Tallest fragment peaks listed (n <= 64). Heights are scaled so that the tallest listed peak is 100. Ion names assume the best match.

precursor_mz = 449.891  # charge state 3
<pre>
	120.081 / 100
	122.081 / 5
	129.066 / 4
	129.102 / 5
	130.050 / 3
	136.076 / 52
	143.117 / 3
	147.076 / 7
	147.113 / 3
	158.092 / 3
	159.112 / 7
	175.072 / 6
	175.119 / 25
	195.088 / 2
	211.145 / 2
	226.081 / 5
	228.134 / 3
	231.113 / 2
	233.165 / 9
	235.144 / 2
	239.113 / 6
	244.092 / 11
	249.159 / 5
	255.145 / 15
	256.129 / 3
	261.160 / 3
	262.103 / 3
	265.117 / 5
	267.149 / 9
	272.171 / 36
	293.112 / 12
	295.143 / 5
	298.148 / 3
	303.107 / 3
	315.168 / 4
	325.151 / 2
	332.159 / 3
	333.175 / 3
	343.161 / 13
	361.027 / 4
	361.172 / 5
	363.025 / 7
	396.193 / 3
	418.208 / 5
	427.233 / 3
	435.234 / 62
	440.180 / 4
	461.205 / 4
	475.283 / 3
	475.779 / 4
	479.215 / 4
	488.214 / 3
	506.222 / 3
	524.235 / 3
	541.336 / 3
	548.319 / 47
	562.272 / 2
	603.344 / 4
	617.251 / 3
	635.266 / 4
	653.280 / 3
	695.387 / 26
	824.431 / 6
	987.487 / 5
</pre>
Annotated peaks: [(120.081, "imm(F)"), (136.076, "imm(Y)"), (147.076, "a2"), (158.092, "y1-17"), (175.072, "b2"), (175.119, "y1"), (233.165, "internal FL-28"), (244.092, "b3-18"), (255.145, "y2-17"), (261.160, "internal FL"), (262.103, "b3"), (265.117, "internal YE-28"), (272.171, "y2"), (293.112, "internal YE"), (333.175, "a4"), (343.161, "b4-18"), (361.172, "b4"), (418.208, "y3-17"), (435.234, "y3"), (440.180, "internal YEF"), (479.215, "internal SVYE"), (506.222, "b5-18"), (524.235, "b5"), (548.319, "y4"), (635.266, "b6-18"), (653.280, "b6"), (695.387, "y5"), (824.431, "y6"), (987.487, "y7")]
Sequence: SSSVYEFLYPR
Certainty: very strong, 99%
Bonds covered: 9 of 10
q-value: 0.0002
Observed mass: 1346.651 Da
Residues the ladder does not order: none

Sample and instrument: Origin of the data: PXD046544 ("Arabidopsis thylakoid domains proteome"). Species: Arabidopsis thaliana. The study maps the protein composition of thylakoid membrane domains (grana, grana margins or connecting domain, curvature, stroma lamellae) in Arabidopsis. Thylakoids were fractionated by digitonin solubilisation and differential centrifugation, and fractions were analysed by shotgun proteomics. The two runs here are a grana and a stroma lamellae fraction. Proteolysis was carried out with trypsin. Spectra were recorded on Q Exactive using HCD fragmentation.